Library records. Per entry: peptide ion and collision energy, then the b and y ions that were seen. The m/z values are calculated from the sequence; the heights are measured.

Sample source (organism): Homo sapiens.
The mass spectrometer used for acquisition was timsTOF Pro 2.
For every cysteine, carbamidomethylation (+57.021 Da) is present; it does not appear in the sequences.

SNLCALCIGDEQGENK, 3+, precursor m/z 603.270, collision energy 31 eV
261.156 16% = y2
315.166 29% = b3
390.198 10% = y3
410.178 17% = y7++
438.688 18% = y8++
447.220 29% = y4
475.197 10% = b4
495.230 19% = y9++
546.234 65% = b5
575.246 19% = y10++
575.278 32% = y5
659.318 57% = b6
704.321 31% = y6
747.322 20% = y13++
803.864 16% = y14++
819.348 61% = y7
819.349 34% = b7
876.369 100% = y8
932.433 13% = b8
989.453 12% = y9
989.454 9% = b9
1104.481 12% = b10
1149.484 14% = y10
1233.524 10% = b11
1333.605 11% = y12

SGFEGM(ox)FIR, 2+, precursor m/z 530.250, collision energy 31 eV
288.203 31% = y2
292.129 33% = b3
421.172 34% = b4
435.271 21% = y3
478.193 44% = b5
582.307 21% = y4
639.328 58% = y5
768.371 100% = y6
772.297 8% = b7
915.439 12% = y7
972.461 17% = y8

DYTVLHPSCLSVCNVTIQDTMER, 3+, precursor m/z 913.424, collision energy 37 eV
279.098 82% = b2
536.250 51% = y4
637.298 100% = b11++
651.277 66% = y5
683.808 91% = y11++
686.832 53% = b12++
733.342 99% = y12++
766.847 45% = b13++
779.335 47% = y6
823.869 69% = b14++
873.403 60% = b15++
892.419 62% = y7
913.416 80% = y15++
923.927 70% = b16++
993.467 56% = y8
1073.988 67% = y18++
1206.578 58% = y10
1218.056 41% = b21++
1273.588 17% = b11
1366.609 67% = y11

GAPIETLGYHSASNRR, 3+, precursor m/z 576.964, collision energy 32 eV
226.119 42% = b3
414.215 62% = y7++
524.258 100% = y9++
603.332 51% = y5
631.323 98% = y11++
695.845 51% = y12++
752.387 50% = y13++
800.913 37% = y14++
902.462 33% = b9
1047.508 22% = y9

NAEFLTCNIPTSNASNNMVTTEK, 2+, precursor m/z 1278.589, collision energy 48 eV
377.203 58% = y3
462.198 100% = b4
478.251 73% = y4
708.360 54% = y6
822.403 46% = y7
936.445 52% = y8
1063.488 84% = b9
1160.541 43% = b10
1493.690 94% = y14

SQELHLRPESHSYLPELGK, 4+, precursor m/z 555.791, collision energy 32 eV
216.098 30% = b2
298.145 7% = b5++
317.218 35% = y3
345.140 23% = b3
522.280 36% = y9++
543.314 100% = y5
589.302 15% = b10++
595.283 22% = b5
656.398 31% = y6
657.831 18% = b11++
678.843 31% = y12++
701.347 23% = b12++
782.879 12% = b13++
813.436 29% = y14++
819.461 25% = y7
839.421 13% = b14++
864.469 11% = b7
887.947 17% = b15++
906.493 10% = y8
938.507 18% = y16++
1037.521 16% = b18++
1090.564 20% = b9

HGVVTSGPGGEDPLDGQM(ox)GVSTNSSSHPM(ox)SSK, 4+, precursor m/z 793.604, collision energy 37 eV
294.156 26% = b3
393.224 26% = b4
489.736 72% = b11++
494.272 49% = b5
539.235 69% = y10++
547.249 39% = b12++
565.265 30% = y5
581.304 36% = b6
595.775 86% = b13++
638.326 87% = b7
702.324 36% = y6
711.320 50% = y14++
735.378 34% = b8
789.356 34% = y7
792.400 21% = b9
849.421 42% = b10
875.889 100% = b18++
876.388 39% = y8
877.378 52% = y17++
934.891 55% = y18++
963.420 30% = y9
978.464 29% = b11
1039.959 68% = y20++
1093.491 42% = b12
1097.473 45% = y21++
1178.511 43% = y11
1265.543 25% = y12

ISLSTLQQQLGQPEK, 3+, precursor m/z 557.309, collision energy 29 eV
373.208 53% = y3
501.267 40% = y4
502.287 52% = b5
558.288 100% = y5
671.372 78% = y6
743.430 74% = b7
799.431 41% = y7
927.489 31% = y8
999.547 45% = b9
1168.632 33% = y10

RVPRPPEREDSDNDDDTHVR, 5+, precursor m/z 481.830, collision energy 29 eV
411.246 45% = y3
512.294 58% = y4
717.858 34% = b12++
774.879 100% = b13++
832.393 39% = b14++
857.375 4% = y7

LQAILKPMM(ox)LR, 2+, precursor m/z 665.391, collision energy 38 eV
313.187 88% = b3
426.271 100% = b4
663.332 54% = y5
791.427 42% = y6
904.511 53% = y7
1088.632 28% = y9

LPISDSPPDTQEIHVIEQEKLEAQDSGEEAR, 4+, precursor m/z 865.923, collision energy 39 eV
613.319 25% = b6
648.295 62% = y6
731.344 100% = y13++
795.374 91% = y14++
891.380 73% = y8
922.452 20% = b9
936.473 53% = b17++
962.417 65% = y9
965.971 53% = y17++
1065.023 52% = b19++
1091.460 49% = y10
1376.157 42% = y24++
1589.740 14% = y14

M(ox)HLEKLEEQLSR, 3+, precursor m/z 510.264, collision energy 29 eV
398.186 65% = b3
503.294 82% = y4
527.228 80% = b4
566.304 44% = y9++
622.846 100% = y10++
632.336 16% = y5
634.321 41% = b10++
761.379 53% = y6
874.463 67% = y7
1002.558 47% = y8